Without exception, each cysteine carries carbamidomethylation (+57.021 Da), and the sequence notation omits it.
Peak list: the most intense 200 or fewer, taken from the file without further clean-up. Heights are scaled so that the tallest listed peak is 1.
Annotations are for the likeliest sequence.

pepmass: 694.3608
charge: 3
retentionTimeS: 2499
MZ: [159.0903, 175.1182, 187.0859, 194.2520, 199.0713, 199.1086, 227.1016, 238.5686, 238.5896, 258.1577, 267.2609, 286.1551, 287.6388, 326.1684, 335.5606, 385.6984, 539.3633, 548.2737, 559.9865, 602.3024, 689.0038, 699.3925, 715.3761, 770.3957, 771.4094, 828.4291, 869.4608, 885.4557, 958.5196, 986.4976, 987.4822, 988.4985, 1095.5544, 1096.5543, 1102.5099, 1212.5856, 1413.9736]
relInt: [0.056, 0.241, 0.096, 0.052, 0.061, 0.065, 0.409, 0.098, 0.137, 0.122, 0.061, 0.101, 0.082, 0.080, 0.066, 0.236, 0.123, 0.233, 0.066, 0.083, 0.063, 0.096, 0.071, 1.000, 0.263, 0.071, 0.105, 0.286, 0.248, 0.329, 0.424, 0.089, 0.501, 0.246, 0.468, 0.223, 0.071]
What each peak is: y1 (175.1182), y4^2+ (287.6388), y6 (770.3957), y6^2+ (385.6984), y7 (869.4608), y9 (1095.5544), y9^2+ (548.2737), b5 (539.3633), b6 (699.3925), b7 (828.4291), b8 (885.4557), b9 (986.4976), b11 (1212.5856), TP internal (199.1086), PE internal (227.1016), PEV internal (326.1684), y9 13C (1096.5543)
Peptide candidates:
- RVVIACEGTPEVPVHFDR, 99%
PTMs: only the fixed ones; Elemental formula: C91H145N27O27S; Calculated monoisotopic mass: 2080.0524 Da; Precursor mass error: +3.9 ppm; Intensity explained: 62%; Backbone bonds with an ion: 9 of 17; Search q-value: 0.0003; Protein match: Ribonuclease 4 (Rnase4, O55004); Species: Rattus norvegicus; Precursor neutral mass: 2080.061 Da

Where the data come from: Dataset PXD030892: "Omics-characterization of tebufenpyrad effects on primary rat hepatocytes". The sample was prepared from Rattus norvegicus. Sample details: treatment: vehicle (DMSO); dose: 0 µM (1% DMSO); time: 24 h. Protease for the digest: trypsin. Instrument used: Q Exactive.